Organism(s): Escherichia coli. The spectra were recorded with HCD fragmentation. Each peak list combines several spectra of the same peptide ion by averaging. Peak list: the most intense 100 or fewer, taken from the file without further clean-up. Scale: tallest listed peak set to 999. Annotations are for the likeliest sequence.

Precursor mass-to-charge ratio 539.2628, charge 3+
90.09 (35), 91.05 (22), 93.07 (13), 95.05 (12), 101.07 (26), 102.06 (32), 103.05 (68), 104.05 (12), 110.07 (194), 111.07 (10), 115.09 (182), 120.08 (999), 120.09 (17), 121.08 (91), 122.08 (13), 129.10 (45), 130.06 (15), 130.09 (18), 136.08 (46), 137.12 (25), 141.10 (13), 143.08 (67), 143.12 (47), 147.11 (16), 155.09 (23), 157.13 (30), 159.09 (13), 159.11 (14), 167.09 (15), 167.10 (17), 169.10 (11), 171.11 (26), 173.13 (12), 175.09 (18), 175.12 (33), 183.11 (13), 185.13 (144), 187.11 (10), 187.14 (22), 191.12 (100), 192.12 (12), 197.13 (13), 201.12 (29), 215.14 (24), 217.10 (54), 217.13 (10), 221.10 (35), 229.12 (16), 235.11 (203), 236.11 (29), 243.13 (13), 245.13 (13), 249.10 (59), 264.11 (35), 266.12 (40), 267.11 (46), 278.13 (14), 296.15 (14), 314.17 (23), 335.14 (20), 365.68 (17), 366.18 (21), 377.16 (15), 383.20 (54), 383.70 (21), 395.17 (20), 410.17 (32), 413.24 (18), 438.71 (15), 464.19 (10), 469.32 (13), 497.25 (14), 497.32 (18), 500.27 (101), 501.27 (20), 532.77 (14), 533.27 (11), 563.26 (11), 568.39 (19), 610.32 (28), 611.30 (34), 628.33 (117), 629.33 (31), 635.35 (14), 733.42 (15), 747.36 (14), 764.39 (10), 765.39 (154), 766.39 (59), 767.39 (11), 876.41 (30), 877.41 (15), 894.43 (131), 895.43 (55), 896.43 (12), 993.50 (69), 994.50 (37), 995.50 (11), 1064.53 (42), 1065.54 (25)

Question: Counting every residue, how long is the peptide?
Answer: Peptide length = 14 residues.

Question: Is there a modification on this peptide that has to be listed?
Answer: Yes, modified as follows: a heavy SILAC label on R14.

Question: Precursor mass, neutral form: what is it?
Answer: 1614.767 Da; that is (m/z − 1.00728) times 3.

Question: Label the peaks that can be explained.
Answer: 185.13 [y1 +R(+10.01)], 314.17 [y2 +E], 413.24 [y3 +V], 500.27 [y4 +S], 628.33 [y5 +Q], 765.39 [y6 +H], 383.20 [y6^2], 894.43 [y7 +E], 993.50 [y8 +V], 497.25 [y8^2], 1064.53 [y9 +A], 532.77 [y9^2], 143.08 [b2 +AA], 610.32 [y5-H2O], 611.30 [y5-NH3], 876.41 [y7-H2O], 438.71 [y7-H2O^2], 115.09 [a2], 143.12 [int AV-CO], 159.11 [int SV-CO], 169.10 [int SV-H2O], 171.11 [int AV], 187.11 [int SV], 201.12 [int VE-CO], 229.12 [int VE], 249.10 [int EH-H2O], 266.12 [int HQ], 267.11 [int EH], 366.18 [int VEH], 377.16 [int EHQ-H2O], 395.17 [int EHQ], 410.17 [int FDF], 101.07 [immonium Q], 102.06 [immonium E], 110.07 [immonium H], 120.08 [immonium F], 111.07 [immonium H 13C], 121.08 [immonium F 13C], 383.70 [y6^2 13C], 501.27 [y4 13C], 533.27 [y9^2 13C], 629.33 [y5 13C], 766.39 [y6 13C], 767.39 [y6 13C2], 877.41 [y7-H2O 13C], 895.43 [y7 13C], 896.43 [y7 13C2], 994.50 [y8 13C], 995.50 [y8 13C2], 1065.54 [y9 13C]

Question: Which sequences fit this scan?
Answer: AAFDFAVEHQSVER(+10.01) (prob. 99%)